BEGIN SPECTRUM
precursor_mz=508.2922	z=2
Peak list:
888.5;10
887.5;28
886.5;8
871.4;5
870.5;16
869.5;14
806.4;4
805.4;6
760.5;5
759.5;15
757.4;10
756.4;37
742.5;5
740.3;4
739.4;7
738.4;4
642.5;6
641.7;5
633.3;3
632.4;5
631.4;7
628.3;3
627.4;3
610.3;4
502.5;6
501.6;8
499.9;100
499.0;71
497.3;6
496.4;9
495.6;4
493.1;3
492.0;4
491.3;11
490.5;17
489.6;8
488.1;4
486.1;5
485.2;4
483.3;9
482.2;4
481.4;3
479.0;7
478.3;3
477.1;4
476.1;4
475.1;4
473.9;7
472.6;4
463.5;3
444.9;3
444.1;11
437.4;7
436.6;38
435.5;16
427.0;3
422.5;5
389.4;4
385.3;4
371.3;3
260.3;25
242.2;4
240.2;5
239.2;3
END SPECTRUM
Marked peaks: 239.2 is b2-H2O | 240.2 is b2-NH3 | 242.2 is y2-H2O | 260.3 is y2 | 385.3 is b3 | 389.4 is y3 | 435.5 is b7 2+ or y7-H2O 2+ | 499.0 is parent-H2O 2+ | 610.3 is b5-NH3 | 627.4 is b5 | 631.4 is y5 | 738.4 is b6-H2O | 739.4 is b6-NH3 | 740.3 is b6-NH3 M+1 | 756.4 is b6 | 757.4 is b6 M+1 | 759.5 is y6 | 760.5 is y6 M+1 | 869.5 is b7 | 870.5 is y7-NH3 | 871.4 is y7-NH3 M+1 | 887.5 is y7 | 888.5 is y7 M+1
Match: KQQEIELK
ID confidence: confident, 99%
Modifications: none; Chemical formula: C44H78N12O15; Calculated mass: 1014.5710 Da; Precursor error: -1.1 ppm; Bond coverage: 6 of 7; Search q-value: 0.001; Measured neutral mass: 1014.570 Da

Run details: Sample source (organism): Magallana gigas. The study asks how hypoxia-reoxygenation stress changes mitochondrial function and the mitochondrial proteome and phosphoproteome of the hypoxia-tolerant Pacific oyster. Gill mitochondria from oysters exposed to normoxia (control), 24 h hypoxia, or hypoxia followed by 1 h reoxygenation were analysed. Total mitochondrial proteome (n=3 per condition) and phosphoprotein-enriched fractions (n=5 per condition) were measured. Sample details: material: gill mitochondria; extract: phosphoprotein-enriched mitochondrial proteins. Cleavage enzyme: trypsin. Fragments were measured at unit resolution, so match them within 0.5 m/z.